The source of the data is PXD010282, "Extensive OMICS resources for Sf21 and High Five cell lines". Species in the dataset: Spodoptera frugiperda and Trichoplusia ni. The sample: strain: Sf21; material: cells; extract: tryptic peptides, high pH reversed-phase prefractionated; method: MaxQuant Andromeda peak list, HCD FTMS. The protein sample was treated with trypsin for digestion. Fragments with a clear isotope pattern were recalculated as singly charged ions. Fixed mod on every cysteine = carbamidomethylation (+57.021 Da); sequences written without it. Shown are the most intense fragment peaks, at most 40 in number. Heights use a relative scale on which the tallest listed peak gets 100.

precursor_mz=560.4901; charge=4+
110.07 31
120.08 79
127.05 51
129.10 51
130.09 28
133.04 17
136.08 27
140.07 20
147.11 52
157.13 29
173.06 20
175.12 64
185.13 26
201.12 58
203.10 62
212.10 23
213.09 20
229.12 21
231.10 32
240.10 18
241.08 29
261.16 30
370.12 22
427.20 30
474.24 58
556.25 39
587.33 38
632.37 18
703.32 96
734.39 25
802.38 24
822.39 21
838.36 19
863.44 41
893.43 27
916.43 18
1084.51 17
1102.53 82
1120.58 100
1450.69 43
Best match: GDNENSGPHDASAANVFEHDR, probability 90%
Modified residues: none
Monoisotopic mass: 2237.9322 Da
Error: -0.4 ppm
Matched intensity: 27%
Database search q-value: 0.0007
Precursor neutral mass: 2237.931 Da
Stretches of unproven order: G1-D2, N3-A14, H19-D20
Assigned peaks:
- 703.32: y5
- 120.08: F immonium
- 175.12: y1
- 556.25: y4
- 110.07: H immonium
- 427.20: y3
- 802.38: y6
- 173.06: b2
- 916.43: y7